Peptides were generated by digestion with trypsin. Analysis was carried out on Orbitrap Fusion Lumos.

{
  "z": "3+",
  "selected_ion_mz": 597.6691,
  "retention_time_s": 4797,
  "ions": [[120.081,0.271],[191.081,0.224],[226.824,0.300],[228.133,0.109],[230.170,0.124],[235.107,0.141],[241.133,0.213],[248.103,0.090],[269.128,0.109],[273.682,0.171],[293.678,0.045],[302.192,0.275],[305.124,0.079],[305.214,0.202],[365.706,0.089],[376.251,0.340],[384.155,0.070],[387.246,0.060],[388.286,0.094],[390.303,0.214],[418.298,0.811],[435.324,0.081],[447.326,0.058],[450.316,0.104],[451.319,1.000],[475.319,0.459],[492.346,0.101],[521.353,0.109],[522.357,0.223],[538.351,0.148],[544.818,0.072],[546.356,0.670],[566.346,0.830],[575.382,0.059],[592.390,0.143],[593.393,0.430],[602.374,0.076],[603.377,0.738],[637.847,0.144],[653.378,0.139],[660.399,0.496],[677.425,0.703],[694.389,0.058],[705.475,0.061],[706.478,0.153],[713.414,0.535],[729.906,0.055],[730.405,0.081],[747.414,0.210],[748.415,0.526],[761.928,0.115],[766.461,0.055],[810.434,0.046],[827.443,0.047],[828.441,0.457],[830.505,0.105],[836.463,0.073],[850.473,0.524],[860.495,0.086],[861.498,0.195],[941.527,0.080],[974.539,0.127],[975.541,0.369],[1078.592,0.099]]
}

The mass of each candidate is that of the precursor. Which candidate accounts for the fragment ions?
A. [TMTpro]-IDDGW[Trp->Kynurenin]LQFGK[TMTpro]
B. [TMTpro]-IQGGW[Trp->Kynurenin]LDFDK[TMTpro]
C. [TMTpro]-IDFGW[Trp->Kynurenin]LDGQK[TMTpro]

Select B ([TMTpro]-IQGGW[Trp->Kynurenin]LDFDK[TMTpro]). Matched b and y ions per candidate: 2 for A, 11 for B and 2 for C.

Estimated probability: 0.90
Fragment annotation:
y1 451.319
y2 566.346
y3 713.414
y4 828.441
y5 941.527
b1 418.298
b2 546.356
b3 603.377
b4 660.399
b5 850.473
b7 1078.592
y4-H2O 810.434
a1 390.303
a3 575.382
GW[Trp->Kynurenin] internal 248.103
GGW[Trp->Kynurenin] internal 305.124
imm(F) 120.081
tag ion 305.214